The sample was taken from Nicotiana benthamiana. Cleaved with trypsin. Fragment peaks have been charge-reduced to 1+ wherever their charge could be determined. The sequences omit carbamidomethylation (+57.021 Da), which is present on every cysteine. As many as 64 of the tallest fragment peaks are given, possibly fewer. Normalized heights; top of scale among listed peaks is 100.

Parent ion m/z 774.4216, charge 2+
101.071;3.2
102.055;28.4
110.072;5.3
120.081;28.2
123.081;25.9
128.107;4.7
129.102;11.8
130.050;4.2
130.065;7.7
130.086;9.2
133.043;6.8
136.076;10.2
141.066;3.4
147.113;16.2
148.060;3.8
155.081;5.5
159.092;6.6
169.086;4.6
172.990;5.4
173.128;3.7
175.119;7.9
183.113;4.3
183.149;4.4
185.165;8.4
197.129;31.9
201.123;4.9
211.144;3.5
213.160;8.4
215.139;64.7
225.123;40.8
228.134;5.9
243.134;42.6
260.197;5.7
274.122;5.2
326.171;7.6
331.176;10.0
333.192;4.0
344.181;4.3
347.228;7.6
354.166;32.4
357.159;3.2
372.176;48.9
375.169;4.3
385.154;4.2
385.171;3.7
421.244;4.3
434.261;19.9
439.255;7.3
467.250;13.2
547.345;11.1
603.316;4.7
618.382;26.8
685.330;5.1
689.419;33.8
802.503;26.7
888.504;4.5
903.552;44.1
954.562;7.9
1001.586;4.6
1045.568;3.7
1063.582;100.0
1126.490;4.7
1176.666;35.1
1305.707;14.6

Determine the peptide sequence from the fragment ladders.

The 2+ precursor at m/z 774.4216 corresponds to a neutral mass of 1546.829 Da.

y-ion ladder, read starting at the C-terminus, from H2O plus a proton (19.018):
y1 147.113: +128.095 = K
y2 260.197: +113.084 = L/I
y3 347.228: +87.031 = S
y4 434.261: +87.033 = S
y5 547.345: +113.084 = L/I
y6 618.382: +71.037 = A
y7 689.419: +71.037 = A
y8 802.503: +113.084 = L/I
y9 903.552: +101.049 = T
y10 1063.582: +160.030 = C(+57.02)
y11 1176.666: +113.084 = L/I
y12 1305.707: +129.041 = E
How far from the last y ion to MH+? 242.13 = perhaps E + L/I, or K + N (order unknown)

Series: b; read from: N-terminus; start: a proton (1.007):
b2 243.134: +242.127 = perhaps E + L/I, or K + N (order unknown)
b3 372.176: +129.042 = E

These singly charged ions give only part of the sequence: <242.127>ELCTLAALSSLK. L is written for L/I.

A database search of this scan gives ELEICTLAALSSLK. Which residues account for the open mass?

EL accounts for the 242.127 gap (calc. 242.127).
Peptide mass: 1546.828 Da (calculated).

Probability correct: 99%
Interpreted peaks: 102.055 [a1], 129.102 [y1-H2O], 130.086 [y1-NH3], 133.043 [imm. C(cam)], 147.113 [y1], 173.128 [internal-LS-CO], 183.113 [internal-LS-H2O], 201.123 [internal-LS], 215.139 [a2], 225.123 [b2-H2O], 243.134 [b2], 260.197 [y2], 274.122 [internal-IC], 344.181 [a3], 347.228 [y3], 354.166 [b3-H2O], 357.159 [internal-ICT-H2O], 372.176 [b3], 375.169 [internal-ICT], 434.261 [y4], 467.250 [b4-H2O], 547.345 [y5], 618.382 [y6], 689.419 [y7], 802.503 [y8], 903.552 [y9], 1045.568 [y10-H2O], 1063.582 [y10], 1176.666 [y11], 1305.707 [y12]